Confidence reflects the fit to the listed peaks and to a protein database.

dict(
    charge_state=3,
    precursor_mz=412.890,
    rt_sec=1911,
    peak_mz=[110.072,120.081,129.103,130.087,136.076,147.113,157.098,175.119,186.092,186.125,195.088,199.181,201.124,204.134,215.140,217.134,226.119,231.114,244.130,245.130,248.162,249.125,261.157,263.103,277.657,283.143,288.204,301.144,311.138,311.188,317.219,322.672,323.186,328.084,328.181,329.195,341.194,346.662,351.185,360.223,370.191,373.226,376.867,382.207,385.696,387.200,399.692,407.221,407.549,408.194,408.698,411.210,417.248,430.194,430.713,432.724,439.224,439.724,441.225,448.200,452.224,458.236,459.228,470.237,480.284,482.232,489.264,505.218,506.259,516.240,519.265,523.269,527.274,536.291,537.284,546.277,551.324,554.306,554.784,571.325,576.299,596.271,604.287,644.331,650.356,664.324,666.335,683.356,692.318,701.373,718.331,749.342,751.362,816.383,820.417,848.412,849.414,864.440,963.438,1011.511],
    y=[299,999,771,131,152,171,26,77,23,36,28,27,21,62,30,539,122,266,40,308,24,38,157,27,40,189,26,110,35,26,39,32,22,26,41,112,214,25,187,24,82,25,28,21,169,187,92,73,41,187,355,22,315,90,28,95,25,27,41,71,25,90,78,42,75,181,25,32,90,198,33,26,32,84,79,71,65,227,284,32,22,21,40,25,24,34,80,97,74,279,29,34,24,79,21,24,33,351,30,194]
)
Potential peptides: {"KPFYFHGVNK": "99%"}
Formula: C61H85N15O13
Theoretical neutral mass: 1235.6451 Da
Share of listed intensity explained: 64%
From protein: Beta-glucuronidase (GUSB, P08236)
Organism: Homo sapiens
What each peak is:
- imm(H), 110.072
- imm(F), 120.081
- y(1)-H2O, 129.103
- y(1)-NH3, 130.087
- imm(Y), 136.076
- y(1), 147.113
- int(GV), 157.098
- int(HG), 195.088
- int(PF-CO), 217.134
- y(2)-NH3, 244.130
- int(PF), 245.130
- y(2), 261.157
- y(5)(2+), 277.657
- int(FY-CO), 283.143
- int(FY), 311.138
- y(3), 360.223
- y(9)(3+), 370.191
- b(3), 373.226
- precursor-NH3(3+), 407.221
- int(PFY), 408.194
- y(4), 417.248
- b(7)-NH3(2+), 430.713
- y(7)(2+), 432.724
- b(7)(2+), 439.224
- b(7)(2+) 13C, 439.724
- int(FHGV), 441.225
- int(YFH), 448.200
- int(YFHG), 505.218
- y(8)(2+), 506.259
- b(4)-NH3, 519.265
- b(4), 536.291
- y(5)-NH3, 537.284
- y(9)-NH3(2+), 546.277
- y(5), 554.306
- y(9)(2+), 554.784
- b(5)-NH3, 666.335
- b(5), 683.356
- int(PFYFH), 692.318
- y(6), 701.373
- int(PFYFHG), 749.342
- b(6), 820.417
- y(7), 864.440
- y(8), 1011.511

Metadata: Organism: Homo sapiens. Fragment ions were generated by HCD.